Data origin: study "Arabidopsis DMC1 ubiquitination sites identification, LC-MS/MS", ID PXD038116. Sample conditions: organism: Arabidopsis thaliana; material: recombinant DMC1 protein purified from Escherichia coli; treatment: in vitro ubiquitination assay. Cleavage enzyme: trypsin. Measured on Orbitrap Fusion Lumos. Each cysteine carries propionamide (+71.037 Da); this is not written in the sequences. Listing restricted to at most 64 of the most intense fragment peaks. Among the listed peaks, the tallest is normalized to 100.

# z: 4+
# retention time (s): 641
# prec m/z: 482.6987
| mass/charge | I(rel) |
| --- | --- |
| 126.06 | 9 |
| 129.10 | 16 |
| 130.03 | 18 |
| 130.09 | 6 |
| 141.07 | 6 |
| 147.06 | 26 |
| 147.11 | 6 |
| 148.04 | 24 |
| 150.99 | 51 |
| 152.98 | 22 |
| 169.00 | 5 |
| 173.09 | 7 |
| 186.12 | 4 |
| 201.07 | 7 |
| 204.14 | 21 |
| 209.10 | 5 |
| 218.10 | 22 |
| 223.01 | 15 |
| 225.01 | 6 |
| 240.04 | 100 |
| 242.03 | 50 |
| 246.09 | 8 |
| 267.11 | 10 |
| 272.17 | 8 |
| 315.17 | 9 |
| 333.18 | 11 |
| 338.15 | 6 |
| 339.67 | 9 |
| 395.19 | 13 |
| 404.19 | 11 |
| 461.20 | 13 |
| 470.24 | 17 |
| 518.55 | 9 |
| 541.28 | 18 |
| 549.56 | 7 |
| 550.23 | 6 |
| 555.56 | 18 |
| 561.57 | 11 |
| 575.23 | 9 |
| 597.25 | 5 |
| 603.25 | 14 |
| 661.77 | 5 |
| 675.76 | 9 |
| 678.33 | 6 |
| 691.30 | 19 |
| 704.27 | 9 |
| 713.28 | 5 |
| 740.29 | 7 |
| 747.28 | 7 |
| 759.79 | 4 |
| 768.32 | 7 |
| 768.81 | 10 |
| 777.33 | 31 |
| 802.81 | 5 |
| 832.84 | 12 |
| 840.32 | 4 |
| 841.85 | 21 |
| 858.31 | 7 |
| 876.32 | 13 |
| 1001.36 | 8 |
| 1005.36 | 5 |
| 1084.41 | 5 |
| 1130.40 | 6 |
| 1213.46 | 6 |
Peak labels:
y1	147.11
y2	204.14
y3	333.18
y4	470.24
y5	541.28
y6	678.33
y6 2+	339.67
y7 2+	404.19
y11 2+	691.30
y11 3+	461.20
y13 2+	777.33
y13 3+	518.55
y14 2+	841.85
y14 3+	561.57
b2	246.09
y1-H2O	129.10
y1-NH3	130.09
y2-H2O	186.12
y3-H2O	315.17
y7-H2O 2+	395.19
y13-H2O 2+	768.32
y13-NH3 2+	768.81
y14-H2O 2+	832.84
a1	147.06
a2	218.10
int(EHA)	338.15
int(DCRE)	575.23
Sequence: CAEGDCREDEHAHEGK (0.99)
Mods: only the fixed ones
Explained intensity: 41%
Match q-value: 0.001
Order not shown by the fragments: C1-A2, G4-D5, C6-D9